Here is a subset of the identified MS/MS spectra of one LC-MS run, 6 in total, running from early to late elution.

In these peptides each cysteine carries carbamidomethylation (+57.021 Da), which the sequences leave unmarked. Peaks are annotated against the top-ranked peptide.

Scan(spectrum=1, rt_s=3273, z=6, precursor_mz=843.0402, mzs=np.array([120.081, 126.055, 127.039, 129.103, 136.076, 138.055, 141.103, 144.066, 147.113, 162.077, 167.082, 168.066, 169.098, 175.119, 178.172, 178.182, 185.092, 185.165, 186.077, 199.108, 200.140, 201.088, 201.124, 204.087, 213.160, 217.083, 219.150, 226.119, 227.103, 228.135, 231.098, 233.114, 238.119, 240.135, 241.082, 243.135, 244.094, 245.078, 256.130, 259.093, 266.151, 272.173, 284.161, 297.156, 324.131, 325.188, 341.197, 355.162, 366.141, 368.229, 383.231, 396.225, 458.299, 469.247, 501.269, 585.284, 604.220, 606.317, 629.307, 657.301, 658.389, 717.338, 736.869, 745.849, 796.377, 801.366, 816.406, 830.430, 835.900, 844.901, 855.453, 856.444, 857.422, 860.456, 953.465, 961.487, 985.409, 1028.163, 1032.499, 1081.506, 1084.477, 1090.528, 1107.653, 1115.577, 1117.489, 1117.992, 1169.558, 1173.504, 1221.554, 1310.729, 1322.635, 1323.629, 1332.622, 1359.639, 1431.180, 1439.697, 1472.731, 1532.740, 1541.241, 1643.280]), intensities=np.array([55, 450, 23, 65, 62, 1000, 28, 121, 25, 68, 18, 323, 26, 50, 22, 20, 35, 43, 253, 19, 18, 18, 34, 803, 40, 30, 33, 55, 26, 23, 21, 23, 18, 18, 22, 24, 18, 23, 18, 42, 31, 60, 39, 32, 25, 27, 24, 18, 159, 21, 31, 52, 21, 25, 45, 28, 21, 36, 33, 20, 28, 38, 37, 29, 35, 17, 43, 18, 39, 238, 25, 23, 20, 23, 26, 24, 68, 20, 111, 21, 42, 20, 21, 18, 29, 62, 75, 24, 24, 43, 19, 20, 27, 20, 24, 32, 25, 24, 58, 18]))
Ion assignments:
120.081: immonium F
129.103: y(1)-H2O
138.055: ox HexNAc fragment
144.066: ox HexNAc fragment
147.113: y(1)
168.066: ox HexNAc-2H2O
186.077: ox HexNAc-H2O
200.140: IN-CO internal
204.087: ox HexNAc
219.150: a(2)
228.135: IN internal
244.094: EN internal
324.131: GEH internal
341.197: y(3)
366.141: ox HexHexNAc
469.247: y(4)
606.317: y(5)
717.338: b(6)
816.406: b(7)
830.430: y(7)-NH3
953.465: b(8)
961.487: y(8)
1081.506: b(10)
1090.528: y(9)
1322.635: y(11)
1323.629: y(11) M+1
1439.697: Y0²⁺
1541.241: Y1²⁺
Sequence: VFFGEHVHGATINFTMENQIHQHGK with an N-glycan of about 2175 Da, composition not settled
P(correct): 0.90

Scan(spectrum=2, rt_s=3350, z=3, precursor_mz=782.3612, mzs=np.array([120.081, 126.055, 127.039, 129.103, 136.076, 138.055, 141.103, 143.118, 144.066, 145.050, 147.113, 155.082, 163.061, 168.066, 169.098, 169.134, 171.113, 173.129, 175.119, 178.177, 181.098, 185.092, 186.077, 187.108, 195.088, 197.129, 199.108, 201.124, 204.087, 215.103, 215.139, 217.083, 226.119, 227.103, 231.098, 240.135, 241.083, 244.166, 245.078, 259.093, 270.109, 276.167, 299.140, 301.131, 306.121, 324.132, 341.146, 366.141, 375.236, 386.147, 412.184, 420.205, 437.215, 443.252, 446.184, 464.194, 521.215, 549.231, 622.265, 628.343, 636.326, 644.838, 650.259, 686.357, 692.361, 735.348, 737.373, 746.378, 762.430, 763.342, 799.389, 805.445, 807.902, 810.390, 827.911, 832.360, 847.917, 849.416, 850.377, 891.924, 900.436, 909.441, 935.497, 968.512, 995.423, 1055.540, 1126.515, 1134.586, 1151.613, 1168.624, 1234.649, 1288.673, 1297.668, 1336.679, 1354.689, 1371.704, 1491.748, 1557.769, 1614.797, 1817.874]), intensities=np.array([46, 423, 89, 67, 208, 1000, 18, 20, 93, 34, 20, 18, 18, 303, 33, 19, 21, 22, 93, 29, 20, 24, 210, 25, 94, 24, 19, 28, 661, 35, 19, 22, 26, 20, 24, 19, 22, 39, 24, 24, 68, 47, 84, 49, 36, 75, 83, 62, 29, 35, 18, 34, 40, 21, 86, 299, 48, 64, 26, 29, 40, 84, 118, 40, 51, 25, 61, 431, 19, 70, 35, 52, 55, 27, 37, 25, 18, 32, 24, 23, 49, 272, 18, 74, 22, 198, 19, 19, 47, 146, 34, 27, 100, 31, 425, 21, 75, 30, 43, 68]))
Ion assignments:
136.076: immonium Y
138.055: ox HexNAc fragment
144.066: ox HexNAc fragment
168.066: ox HexNAc-2H2O
173.129: LS-CO internal
175.119: y(1)
186.077: ox HexNAc-H2O
195.088: HG internal
201.124: LS internal
204.087: ox HexNAc
276.167: y(2)
299.140: a(2)
301.131: YH internal
306.121: HGE-H2O internal
324.132: HGE internal
366.141: ox HexHexNAc
375.236: y(3)
437.215: HGEL internal
446.184: b(3)-H2O
464.194: b(3)
521.215: b(4)
622.265: a(5)
636.326: y(11)-NH3²⁺
644.838: y(11)²⁺
650.259: b(5)
735.348: a(6)
763.342: b(6)
807.902: Y0²⁺
832.360: b(7)-H2O
850.377: b(7)
909.441: Y1²⁺
995.423: b(8)-H2O
1126.515: b(9)
1134.586: y(10)-NH3
1151.613: y(10)
1288.673: y(11)
1614.797: Y0
1817.874: Y1
Sequence: YYHGELSYLN[Glycan:HexNAc2Hex2]VTR
P(correct): 0.90

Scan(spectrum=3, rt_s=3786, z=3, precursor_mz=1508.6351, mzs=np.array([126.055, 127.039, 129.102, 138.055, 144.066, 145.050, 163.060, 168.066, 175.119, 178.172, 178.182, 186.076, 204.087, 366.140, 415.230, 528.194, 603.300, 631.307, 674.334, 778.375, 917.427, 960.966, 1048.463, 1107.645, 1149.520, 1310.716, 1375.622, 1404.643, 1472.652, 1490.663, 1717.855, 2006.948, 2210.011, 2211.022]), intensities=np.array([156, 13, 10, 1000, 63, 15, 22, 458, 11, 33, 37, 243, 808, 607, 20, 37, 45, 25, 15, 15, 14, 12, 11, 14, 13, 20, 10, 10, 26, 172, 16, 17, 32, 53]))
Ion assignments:
129.102: y(1)-H2O
138.055: ox HexNAc fragment
144.066: ox HexNAc fragment
168.066: ox HexNAc-2H2O
186.076: ox HexNAc-H2O
204.087: ox HexNAc
366.140: ox HexHexNAc
528.194: ox Hex2HexNAc
603.300: y(5)
674.334: y(6)
917.427: y(8)
1048.463: y(9)
1149.520: y(10)
1404.643: b(13)
2006.948: Y0
2210.011: Y1
2211.022: Y1 M+1
Sequence: AVISMLNETMNEAPEETK plus an N-glycan near 2515 Da; its composition is open, taking the precursor as the M+2 isotope peak
P(correct): 0.90

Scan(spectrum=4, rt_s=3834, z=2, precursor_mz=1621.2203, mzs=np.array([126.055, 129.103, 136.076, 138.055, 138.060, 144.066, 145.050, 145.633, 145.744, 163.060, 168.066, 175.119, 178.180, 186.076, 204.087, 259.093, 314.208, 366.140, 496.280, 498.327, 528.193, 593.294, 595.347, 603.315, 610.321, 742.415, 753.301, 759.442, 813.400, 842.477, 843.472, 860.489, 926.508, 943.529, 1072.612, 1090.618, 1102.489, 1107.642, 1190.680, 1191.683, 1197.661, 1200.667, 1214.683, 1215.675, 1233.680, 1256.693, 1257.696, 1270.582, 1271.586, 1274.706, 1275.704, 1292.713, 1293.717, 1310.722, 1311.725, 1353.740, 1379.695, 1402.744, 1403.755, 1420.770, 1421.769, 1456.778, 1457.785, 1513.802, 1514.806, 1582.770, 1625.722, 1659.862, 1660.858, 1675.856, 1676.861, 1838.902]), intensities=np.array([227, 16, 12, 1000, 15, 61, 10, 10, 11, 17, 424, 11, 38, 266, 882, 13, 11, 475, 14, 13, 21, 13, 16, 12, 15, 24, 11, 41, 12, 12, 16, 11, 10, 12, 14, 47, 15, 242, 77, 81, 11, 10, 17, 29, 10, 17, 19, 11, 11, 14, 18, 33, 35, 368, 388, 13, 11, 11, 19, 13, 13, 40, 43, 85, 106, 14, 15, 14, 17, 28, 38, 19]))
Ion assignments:
129.103: y(1)-H2O
138.055: ox HexNAc fragment
144.066: ox HexNAc fragment
168.066: ox HexNAc-2H2O
186.076: ox HexNAc-H2O
204.087: ox HexNAc
314.208: b(3)
366.140: ox HexHexNAc
496.280: y(4)
498.327: b(5)
528.193: ox Hex2HexNAc
593.294: y(5)-NH3
595.347: b(6)-NH3
610.321: y(5)
742.415: b(7)-NH3
759.442: b(7)
842.477: b(8)-H2O
860.489: b(8)
943.529: b(9)-H2O
1107.642: Y0
1310.722: Y1
1311.725: Y1 M+1
1456.778: Y1+Fuc
1457.785: Y1+Fuc M+1
1513.802: Y2
1514.806: Y2 M+1
1659.862: Y2+Fuc
1660.858: Y2+Fuc M+1
1675.856: Y3
1676.861: Y3 M+1
Sequence: VLTLAN[Glycan:HexNAc5Hex6Fuc1]FTTK
P(correct): 0.90

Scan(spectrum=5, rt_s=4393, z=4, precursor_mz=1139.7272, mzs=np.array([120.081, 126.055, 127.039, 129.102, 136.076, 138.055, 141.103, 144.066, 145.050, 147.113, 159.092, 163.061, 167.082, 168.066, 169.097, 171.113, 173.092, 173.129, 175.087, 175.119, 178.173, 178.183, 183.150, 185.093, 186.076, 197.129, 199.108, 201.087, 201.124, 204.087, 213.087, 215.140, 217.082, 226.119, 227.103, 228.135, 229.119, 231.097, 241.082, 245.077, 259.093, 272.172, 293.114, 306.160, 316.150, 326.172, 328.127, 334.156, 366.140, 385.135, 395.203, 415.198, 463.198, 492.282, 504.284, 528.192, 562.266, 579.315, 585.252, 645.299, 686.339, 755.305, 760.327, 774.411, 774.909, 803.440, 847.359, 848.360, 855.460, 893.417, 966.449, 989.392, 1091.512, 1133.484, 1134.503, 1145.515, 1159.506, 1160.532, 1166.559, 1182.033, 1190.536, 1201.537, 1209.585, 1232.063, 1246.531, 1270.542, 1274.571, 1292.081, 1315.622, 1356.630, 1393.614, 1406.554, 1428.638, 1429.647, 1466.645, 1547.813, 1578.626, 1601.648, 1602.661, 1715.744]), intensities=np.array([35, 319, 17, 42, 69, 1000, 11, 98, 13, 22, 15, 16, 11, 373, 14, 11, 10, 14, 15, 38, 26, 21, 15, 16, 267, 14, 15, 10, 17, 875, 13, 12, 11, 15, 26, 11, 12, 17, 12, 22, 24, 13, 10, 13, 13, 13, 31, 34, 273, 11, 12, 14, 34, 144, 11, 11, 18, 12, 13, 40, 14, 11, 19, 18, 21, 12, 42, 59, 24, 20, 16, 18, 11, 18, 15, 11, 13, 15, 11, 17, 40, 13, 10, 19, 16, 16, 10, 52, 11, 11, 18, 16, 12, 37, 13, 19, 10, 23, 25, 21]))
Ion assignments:
120.081: immonium F
136.076: immonium Y
138.055: ox HexNAc fragment
144.066: ox HexNAc fragment
159.092: immonium W
168.066: ox HexNAc-2H2O
171.113: LG internal
175.119: y(1)
186.076: ox HexNAc-H2O
201.124: LD-CO internal
204.087: ox HexNAc
228.135: LN internal
229.119: LD internal
366.140: ox HexHexNAc
395.203: y(3)
415.198: LDW internal
504.284: b(4)
528.192: ox Hex2HexNAc
645.299: y(5)
760.327: y(6)
803.440: b(6)
989.392: y(8)
1159.506: y(10)
1190.536: Y0²⁺
1246.531: y(11)
1292.081: Y1²⁺
1393.614: Y2²⁺
1406.554: y(12)
1466.645: Y2+Fuc²⁺
Sequence: FKLDWLGNCSGLNDDSYGYR with an N-glycan of about 2175 Da, composition not settled, taking the precursor as the M+1 isotope peak
P(correct): 0.90

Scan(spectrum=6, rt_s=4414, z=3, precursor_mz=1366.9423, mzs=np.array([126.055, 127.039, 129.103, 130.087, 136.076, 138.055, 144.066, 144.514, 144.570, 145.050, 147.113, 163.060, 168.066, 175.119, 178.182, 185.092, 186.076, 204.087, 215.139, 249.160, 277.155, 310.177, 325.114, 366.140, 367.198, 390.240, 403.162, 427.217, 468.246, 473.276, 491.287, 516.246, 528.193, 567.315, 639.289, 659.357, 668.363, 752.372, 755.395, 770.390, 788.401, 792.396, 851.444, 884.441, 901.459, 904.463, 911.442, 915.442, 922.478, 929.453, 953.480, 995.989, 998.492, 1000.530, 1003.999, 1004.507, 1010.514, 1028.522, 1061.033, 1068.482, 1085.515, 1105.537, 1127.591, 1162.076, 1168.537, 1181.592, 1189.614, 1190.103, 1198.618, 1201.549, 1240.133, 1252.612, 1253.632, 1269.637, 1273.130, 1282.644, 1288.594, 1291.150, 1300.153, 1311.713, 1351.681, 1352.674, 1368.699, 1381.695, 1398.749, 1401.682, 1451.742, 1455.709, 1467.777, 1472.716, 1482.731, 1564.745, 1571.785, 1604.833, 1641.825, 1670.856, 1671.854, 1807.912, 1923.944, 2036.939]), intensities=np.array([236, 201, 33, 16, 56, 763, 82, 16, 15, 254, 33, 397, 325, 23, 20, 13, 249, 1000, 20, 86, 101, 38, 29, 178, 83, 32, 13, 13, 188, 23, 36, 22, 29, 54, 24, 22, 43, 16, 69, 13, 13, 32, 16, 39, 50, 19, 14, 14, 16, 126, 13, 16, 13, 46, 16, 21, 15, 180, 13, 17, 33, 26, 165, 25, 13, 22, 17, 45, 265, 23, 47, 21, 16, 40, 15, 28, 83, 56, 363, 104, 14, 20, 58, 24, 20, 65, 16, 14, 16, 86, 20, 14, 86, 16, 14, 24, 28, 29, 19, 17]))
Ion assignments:
129.103: y(1)-H2O
130.087: y(1)-NH3
136.076: immonium Y
138.055: ox HexNAc fragment
144.066: ox HexNAc fragment
147.113: y(1)
168.066: ox HexNAc-2H2O
186.076: ox HexNAc-H2O
204.087: ox HexNAc
215.139: IT internal
249.160: a(2)
277.155: b(2)
310.177: y(2)
366.140: ox HexHexNAc
367.198: y(3)
390.240: b(3)
403.162: TWD internal
468.246: y(4)
473.276: b(4)-H2O
491.287: b(4)
516.246: ITWD internal
528.193: ox Hex2HexNAc
567.315: y(5)
659.357: b(5)-H2O
668.363: y(6)
755.395: y(7)
792.396: b(6)
884.441: y(8)
901.459: a(7)
911.442: b(7)-H2O
929.453: b(7)
953.480: y(17)²⁺
1000.530: a(8)
1003.999: y(18)²⁺
1004.507: y(18)²⁺ M+1
1010.514: b(8)-H2O
1028.522: b(8)
1068.482: y(10)-NH3
1085.515: y(10)
1127.591: b(9)
1198.618: b(10)
1252.612: y(12)-NH3
1269.637: y(12)
1300.153: Y1²⁺
1311.713: b(11)
1351.681: y(13)-NH3
1352.674: y(13)-NH3 M+1
1368.699: y(13)
1398.749: b(12)
1401.682: Y2²⁺
1467.777: y(14)
1482.731: Y3²⁺
1604.833: y(15)
1641.825: b(14)
Sequence: YIITWDHVVALSN[Glycan:HexNAc2Hex8]ESTVTGYK
P(correct): 0.90

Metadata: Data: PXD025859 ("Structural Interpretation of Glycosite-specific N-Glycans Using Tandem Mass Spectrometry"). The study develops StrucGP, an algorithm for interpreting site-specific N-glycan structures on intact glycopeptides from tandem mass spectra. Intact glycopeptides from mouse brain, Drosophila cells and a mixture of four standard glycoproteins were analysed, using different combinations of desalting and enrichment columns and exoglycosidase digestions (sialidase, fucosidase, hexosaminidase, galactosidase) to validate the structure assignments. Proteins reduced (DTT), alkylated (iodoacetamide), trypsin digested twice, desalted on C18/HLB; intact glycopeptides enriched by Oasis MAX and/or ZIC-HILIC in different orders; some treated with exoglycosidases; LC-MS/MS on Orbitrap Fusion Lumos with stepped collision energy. Protease: trypsin. Spectra were recorded on Orbitrap Fusion Lumos using HCD fragmentation.